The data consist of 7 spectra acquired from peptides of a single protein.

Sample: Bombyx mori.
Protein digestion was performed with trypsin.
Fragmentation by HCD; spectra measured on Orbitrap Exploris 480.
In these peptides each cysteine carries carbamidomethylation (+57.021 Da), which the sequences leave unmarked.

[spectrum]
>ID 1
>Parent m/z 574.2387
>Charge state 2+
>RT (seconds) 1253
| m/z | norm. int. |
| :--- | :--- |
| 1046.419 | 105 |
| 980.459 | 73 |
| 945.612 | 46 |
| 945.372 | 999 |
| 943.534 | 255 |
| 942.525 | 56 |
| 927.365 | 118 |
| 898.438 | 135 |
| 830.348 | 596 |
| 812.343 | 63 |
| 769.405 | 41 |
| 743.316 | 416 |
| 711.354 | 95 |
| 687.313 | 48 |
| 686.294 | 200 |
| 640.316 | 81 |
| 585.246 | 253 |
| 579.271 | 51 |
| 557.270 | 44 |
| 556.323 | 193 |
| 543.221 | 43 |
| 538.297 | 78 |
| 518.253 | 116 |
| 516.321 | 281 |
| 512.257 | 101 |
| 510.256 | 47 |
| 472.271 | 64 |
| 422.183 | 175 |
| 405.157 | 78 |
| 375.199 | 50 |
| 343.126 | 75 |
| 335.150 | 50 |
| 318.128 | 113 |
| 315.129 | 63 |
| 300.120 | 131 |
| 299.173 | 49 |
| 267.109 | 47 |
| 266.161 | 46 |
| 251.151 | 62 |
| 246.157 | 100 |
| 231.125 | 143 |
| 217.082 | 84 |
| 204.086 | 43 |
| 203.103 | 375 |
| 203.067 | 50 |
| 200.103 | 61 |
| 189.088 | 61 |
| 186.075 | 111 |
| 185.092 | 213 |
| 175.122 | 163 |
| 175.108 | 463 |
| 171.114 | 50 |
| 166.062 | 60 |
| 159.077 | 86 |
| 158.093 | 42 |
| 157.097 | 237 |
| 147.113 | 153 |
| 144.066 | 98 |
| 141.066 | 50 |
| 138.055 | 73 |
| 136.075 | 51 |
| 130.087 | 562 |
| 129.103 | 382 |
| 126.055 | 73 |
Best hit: TTDSGTYSCR
P(correct): 99%
Annotation:
imm(Y) 136.075
internal GT-H2O 141.066
y_1-NH3 158.093
internal GT 159.077
a_2 175.108
y_1 175.122
b_2-H2O 185.092
internal TD-CO 189.088
internal DS 203.067
b_2 203.103
internal TD 217.082
b_3-H2O 300.120
b_3 318.128
y_2 335.150
y_3 422.183
y_4 585.246
y_5 686.294
y_6 743.316
y_7-H2O 812.343
y_7 830.348
y_8-H2O 927.365
y_8 945.372
y_9 1046.419

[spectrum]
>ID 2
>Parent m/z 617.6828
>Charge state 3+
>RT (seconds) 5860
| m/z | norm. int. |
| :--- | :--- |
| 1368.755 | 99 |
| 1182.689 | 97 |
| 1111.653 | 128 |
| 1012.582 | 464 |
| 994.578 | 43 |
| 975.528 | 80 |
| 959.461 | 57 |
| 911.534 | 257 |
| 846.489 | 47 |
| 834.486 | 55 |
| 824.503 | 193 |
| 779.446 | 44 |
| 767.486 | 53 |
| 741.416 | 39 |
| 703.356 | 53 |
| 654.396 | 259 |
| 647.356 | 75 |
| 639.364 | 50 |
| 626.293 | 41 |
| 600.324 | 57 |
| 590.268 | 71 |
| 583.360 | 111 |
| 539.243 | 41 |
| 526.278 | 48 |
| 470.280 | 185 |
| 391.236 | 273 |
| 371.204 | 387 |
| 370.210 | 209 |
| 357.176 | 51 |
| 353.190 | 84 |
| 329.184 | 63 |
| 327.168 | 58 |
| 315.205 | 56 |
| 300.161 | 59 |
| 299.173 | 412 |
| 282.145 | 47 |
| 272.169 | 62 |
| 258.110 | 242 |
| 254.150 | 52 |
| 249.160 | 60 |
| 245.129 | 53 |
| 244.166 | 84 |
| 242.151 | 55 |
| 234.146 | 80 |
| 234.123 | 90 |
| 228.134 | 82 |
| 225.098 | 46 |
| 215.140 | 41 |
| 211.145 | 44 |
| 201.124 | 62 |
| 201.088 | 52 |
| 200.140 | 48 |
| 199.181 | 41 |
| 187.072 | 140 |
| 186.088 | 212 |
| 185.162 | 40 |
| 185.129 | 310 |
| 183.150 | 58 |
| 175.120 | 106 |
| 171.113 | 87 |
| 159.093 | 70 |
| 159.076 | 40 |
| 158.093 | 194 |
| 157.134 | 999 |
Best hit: AINALGEAVTSGIAIVHSK
P(correct): 99%
Annotation:
a_2 157.134
internal NA-CO 158.093
internal GE-CO 159.076
internal LG 171.113
b_2 185.129
internal NA 186.088
internal GE 187.072
internal IN-CO 200.140
internal EA 201.088
internal VT 201.124
internal HS 225.098
internal IN 228.134
y_2 234.146
internal ALG 242.151
internal GEA 258.110
b_3-NH3 282.145
b_3 299.173
internal SGIA 329.184
internal GEAV 357.176
b_4 370.210
y_3 371.204
y_5 583.360
y_6 654.396
y_15^2 741.416
y_7 767.486
y_8 824.503
y_9 911.534
y_10-H2O 994.578
y_10 1012.582
y_11 1111.653
y_12 1182.689
y_14 1368.755

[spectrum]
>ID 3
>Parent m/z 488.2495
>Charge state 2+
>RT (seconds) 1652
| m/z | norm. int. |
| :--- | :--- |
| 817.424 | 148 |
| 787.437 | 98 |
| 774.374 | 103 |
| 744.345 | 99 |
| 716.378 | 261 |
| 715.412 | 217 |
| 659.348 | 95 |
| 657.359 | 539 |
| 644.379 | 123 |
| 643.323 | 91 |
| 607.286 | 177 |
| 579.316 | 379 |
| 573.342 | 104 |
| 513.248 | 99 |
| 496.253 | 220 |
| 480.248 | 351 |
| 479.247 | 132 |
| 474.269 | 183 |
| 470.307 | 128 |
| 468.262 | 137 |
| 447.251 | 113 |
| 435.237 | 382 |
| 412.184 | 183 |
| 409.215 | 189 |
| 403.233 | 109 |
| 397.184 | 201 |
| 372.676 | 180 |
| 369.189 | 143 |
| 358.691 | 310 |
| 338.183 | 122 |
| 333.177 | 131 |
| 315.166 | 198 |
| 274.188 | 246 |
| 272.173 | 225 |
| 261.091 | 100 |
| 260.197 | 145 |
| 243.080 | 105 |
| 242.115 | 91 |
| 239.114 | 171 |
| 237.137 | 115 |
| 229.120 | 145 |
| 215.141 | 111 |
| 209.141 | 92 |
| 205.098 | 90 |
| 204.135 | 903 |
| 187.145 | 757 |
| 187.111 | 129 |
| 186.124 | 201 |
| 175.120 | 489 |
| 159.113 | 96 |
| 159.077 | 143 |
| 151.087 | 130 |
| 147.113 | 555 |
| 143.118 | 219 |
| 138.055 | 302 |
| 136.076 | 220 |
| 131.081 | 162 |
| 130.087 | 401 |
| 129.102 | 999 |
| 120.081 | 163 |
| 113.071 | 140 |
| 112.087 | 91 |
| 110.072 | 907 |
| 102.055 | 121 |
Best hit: GTTHVFEGK
P(correct): 99%
Annotation:
imm(E) 102.055
imm(H) 110.072
imm(F) 120.081
y_1-H2O 129.102
y_1-NH3 130.087
a_2 131.081
y_1 147.113
b_2 159.077
y_2-H2O 186.124
y_2-NH3 187.111
y_2 204.135
internal HV-CO 209.141
internal HV 237.137
internal TH 239.114
b_3-H2O 242.115
y_3-H2O 315.166
y_3 333.177
internal THV 338.183
y_6^2 358.691
a_4 369.189
b_4 397.184
y_7^2 409.215
a_5 468.262
p-H2O^2 479.247
y_4 480.248
b_5 496.253
internal HVFE 513.248
y_5 579.316
b_6 643.323
y_6 716.378
y_7 817.424

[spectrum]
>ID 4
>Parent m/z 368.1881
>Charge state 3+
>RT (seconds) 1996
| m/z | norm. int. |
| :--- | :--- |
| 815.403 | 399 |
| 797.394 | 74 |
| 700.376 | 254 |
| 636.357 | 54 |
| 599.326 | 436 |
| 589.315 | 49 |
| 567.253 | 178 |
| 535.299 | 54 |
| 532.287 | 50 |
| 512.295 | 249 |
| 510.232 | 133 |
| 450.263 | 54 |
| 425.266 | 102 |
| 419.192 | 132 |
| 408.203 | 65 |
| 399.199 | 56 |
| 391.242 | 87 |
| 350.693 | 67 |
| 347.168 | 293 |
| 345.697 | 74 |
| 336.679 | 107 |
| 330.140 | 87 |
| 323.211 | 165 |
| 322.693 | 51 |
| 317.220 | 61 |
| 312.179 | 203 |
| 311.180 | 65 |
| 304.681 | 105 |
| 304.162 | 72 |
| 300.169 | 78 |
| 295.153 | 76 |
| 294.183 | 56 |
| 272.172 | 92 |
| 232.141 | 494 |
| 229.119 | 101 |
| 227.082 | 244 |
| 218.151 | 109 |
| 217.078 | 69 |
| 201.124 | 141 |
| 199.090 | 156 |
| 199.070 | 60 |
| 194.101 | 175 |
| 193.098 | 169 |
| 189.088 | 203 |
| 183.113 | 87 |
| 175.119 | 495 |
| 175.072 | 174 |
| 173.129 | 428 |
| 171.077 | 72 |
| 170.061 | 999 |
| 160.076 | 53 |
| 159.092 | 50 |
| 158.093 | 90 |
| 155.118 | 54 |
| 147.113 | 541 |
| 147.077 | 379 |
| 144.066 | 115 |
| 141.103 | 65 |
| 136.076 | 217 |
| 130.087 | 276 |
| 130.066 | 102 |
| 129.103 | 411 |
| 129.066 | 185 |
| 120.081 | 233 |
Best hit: SSIDTSSIHR
P(correct): 99%
Annotation:
a_2 147.077
y_1-NH3 158.093
b_2 175.072
y_1 175.119
y_2-NH3 295.153
y_5^2 300.169
y_2 312.179
y_6^2 350.693
y_7-H2O^2 399.199
y_7^2 408.203
y_3 425.266
y_4 512.295
y_5 599.326
y_6 700.376
y_7-H2O 797.394
y_7 815.403

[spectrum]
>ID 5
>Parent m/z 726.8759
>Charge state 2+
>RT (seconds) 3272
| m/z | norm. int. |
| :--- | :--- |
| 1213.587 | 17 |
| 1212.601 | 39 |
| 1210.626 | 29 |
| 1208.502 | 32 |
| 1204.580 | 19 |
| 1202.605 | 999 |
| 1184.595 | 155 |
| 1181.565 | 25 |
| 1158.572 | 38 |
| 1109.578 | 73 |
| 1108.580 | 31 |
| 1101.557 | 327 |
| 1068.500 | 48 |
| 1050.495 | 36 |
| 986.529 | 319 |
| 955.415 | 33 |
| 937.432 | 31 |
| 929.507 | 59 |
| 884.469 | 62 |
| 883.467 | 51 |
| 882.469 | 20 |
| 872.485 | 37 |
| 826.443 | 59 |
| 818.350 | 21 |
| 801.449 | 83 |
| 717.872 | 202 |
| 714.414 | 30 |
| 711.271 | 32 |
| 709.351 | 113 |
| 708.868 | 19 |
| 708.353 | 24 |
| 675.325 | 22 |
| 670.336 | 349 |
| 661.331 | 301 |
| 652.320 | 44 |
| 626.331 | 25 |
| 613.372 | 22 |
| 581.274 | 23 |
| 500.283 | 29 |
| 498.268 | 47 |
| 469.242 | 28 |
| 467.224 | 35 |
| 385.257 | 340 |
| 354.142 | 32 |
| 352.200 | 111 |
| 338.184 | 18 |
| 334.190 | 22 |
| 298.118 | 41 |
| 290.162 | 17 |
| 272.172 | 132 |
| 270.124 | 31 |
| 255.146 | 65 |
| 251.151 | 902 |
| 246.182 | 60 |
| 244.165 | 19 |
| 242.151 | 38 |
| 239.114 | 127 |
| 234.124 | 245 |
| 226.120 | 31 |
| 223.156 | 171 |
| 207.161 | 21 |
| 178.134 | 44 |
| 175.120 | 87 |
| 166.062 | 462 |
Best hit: IHTDGGASTLDIPR
P(correct): 99%
Annotation:
y_1 175.120
a_2 223.156
internal HT 239.114
b_2 251.151
y_2-NH3 255.146
y_2 272.172
b_3-H2O 334.190
b_3 352.200
internal HTD 354.142
y_3 385.257
b_4 467.224
y_4 500.283
b_6 581.274
y_5 613.372
y_13-H2O^2 661.331
y_13^2 670.336
y_6 714.414
p-H2O^2 717.872
y_7 801.449
y_8 872.485
y_9 929.507
y_10 986.529
b_11-H2O 1050.495
b_11 1068.500
y_11 1101.557
y_12-H2O 1184.595
y_12 1202.605

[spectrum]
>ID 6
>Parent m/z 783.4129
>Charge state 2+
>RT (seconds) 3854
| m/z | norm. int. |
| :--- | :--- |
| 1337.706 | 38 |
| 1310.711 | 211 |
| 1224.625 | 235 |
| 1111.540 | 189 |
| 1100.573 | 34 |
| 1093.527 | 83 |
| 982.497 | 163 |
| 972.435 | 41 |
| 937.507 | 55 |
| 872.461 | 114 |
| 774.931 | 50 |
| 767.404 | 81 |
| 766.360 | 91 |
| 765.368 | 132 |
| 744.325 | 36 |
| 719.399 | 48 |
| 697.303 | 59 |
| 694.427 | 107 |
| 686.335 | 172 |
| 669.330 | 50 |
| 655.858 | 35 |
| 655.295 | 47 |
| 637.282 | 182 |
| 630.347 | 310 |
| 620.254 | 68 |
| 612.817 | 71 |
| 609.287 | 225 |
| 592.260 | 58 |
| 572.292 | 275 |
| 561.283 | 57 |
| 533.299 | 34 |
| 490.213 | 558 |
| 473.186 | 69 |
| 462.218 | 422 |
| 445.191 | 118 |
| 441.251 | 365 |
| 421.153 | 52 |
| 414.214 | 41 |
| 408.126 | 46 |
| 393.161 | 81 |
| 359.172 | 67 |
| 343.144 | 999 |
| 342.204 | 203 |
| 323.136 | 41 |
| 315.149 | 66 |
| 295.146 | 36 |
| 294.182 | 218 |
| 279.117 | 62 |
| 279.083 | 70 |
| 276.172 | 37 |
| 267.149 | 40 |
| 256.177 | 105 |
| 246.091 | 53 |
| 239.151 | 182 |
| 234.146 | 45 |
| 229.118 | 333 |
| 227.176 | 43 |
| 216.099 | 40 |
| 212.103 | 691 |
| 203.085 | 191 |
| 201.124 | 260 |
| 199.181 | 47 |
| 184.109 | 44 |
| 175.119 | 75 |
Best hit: DLILESQHPSGLEK
P(correct): 99%
Annotation:
a_2 201.124
b_2 229.118
b_3 342.204
y_5 533.299
y_11^2 612.817
y_6 630.347
y_7 767.404
y_9 982.497
y_10-H2O 1093.527
y_10 1111.540
y_11 1224.625
y_12 1337.706
Probably mixed in: VRPLLDNEIQNVR, charge 2, m/z 783.44; its peaks: y_1 175.119, b_2 256.177, b_6 694.427, y_7 872.461, b_8 937.507, y_9 1100.573, y_11 1310.711

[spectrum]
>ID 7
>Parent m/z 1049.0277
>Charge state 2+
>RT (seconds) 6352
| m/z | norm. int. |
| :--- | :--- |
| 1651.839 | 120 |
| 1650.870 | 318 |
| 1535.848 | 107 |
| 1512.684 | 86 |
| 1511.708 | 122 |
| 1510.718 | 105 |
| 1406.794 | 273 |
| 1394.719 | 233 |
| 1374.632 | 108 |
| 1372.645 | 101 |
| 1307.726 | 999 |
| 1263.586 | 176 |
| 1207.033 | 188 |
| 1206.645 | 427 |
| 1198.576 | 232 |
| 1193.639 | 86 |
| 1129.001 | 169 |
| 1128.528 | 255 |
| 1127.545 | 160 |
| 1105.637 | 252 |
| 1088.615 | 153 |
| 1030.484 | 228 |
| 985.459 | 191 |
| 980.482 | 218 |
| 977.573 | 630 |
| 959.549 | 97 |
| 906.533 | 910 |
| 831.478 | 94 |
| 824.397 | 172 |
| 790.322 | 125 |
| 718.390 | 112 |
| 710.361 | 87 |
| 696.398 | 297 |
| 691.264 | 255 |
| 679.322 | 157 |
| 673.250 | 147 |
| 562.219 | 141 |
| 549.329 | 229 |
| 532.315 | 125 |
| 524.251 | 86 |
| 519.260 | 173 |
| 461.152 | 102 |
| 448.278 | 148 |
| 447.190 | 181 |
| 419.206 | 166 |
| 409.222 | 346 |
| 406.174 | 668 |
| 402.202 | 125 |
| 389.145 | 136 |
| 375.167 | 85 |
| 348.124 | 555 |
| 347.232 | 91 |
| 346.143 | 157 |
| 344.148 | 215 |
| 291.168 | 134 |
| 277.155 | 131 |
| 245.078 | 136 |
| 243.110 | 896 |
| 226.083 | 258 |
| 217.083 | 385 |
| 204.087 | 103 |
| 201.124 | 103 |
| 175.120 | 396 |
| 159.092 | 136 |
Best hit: TDMVDEVTTQAPIFTTSLK
P(correct): 99%
Annotation:
internal VT 201.124
b_2 217.083
internal DE 245.078
internal VDE 344.148
internal DMV 346.143
y_3 347.232
b_3 348.124
internal TTQA 402.202
b_4 447.190
y_4 448.278
y_5 549.329
b_5 562.219
b_6-H2O 673.250
b_6 691.264
y_6 696.398
y_8 906.533
y_9 977.573
y_10-NH3 1088.615
y_10 1105.637
y_12 1307.726
y_13 1406.794
y_14 1535.848
y_15 1650.870

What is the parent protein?
KETTIN (Bmkettin, Q8T103).